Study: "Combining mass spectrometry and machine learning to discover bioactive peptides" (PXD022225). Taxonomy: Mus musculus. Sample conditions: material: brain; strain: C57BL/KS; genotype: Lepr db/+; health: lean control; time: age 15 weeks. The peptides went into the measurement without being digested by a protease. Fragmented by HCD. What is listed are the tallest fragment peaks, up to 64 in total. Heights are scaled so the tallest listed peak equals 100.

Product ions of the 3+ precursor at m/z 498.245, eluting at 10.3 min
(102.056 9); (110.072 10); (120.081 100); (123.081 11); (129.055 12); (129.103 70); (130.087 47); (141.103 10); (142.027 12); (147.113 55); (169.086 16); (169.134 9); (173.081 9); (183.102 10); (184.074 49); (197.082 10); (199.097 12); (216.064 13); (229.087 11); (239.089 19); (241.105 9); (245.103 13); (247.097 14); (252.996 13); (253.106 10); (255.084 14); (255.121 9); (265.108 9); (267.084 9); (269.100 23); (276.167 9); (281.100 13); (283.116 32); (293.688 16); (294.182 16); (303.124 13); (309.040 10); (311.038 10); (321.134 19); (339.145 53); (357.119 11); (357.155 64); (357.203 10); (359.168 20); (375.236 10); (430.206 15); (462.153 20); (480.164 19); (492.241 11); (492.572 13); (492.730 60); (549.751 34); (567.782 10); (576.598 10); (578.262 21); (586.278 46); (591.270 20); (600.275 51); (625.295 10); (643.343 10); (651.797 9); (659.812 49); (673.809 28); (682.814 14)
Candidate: SRDAPGREDNTFK (confidence 99%)
Mods: none; Calculated mass: 1491.7066 Da; Bonds covered: 7 of 12; Precursor neutral mass: 1491.713 Da
Peak identities: 147.113: y1; 294.182: y2; 567.782: y10²⁺; 625.295: y11²⁺; 359.168: b3; 430.206: b4; 492.730: b9²⁺; 549.751: b10²⁺; 600.275: b11²⁺; 673.809: b12²⁺; 129.103: y1-H2O; 130.087: y1-NH3; 591.270: b11-H2O²⁺; 492.241: precursor-H2O³⁺; 492.572: precursor-NH3³⁺; 102.056: E immonium; 120.081: F immonium